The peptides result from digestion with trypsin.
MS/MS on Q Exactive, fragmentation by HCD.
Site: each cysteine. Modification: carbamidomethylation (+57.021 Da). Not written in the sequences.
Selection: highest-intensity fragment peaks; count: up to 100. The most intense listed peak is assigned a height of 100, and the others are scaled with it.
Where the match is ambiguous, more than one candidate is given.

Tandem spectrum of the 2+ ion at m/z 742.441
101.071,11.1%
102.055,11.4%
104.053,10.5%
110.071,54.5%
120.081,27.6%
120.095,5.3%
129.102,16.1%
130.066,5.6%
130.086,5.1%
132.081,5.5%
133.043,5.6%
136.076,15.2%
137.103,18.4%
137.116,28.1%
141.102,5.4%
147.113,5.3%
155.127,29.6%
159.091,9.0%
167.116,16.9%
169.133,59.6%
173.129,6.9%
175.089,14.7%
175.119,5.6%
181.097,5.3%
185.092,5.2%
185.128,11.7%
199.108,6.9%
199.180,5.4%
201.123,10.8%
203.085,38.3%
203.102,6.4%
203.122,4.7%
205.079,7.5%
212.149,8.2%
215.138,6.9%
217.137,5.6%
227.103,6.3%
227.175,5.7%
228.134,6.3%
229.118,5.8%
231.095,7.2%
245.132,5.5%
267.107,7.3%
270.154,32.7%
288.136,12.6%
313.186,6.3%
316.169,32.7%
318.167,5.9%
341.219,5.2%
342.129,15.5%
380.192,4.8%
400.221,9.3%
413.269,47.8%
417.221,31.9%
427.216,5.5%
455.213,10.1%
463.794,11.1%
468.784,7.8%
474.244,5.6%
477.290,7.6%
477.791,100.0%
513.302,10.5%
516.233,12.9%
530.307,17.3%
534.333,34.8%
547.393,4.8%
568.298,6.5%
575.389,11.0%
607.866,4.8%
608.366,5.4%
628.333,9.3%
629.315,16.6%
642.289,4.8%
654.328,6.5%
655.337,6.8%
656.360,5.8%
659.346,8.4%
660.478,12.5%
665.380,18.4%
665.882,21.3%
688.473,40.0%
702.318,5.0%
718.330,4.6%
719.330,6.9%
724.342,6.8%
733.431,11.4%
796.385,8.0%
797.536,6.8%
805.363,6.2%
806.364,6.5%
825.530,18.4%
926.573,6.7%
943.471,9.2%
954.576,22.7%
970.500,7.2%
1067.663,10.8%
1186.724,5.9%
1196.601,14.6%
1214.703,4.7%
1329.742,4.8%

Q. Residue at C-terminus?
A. Lysine, symbol K.

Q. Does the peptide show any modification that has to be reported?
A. Yes, record a heavy SILAC label on R1 and a heavy SILAC label on K12.

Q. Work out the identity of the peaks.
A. y1 +K(+8) 155.13, y2 +D 270.15, y3 +F 417.22, y4 +L 530.31, y5 +E 659.35, b5 575.39, b6 +I 688.47, b7 +H 825.53, b7 2+ 413.27, b8 +E 954.58, b8 2+ 477.79, b9 +L 1067.66, b9 2+ 534.33, b10 2+ +F 607.87, b11 +D 1329.74, b11 2+ 665.38, y1-H2O 137.12, b8-H2O 2+ 468.78, a5 547.39, a6 660.48, a7 797.54, a8 926.57, precursor-H2O 2+ 733.43, internal-HE 267.11, internal-IHE 380.19, Imm-E 102.06, Imm-H 110.07, Imm-F 120.08, b10 2+ isotope 608.37, b11 2+ isotope 665.88

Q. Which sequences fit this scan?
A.
* R(+10)PLVVIHELFDK(+8) | 99%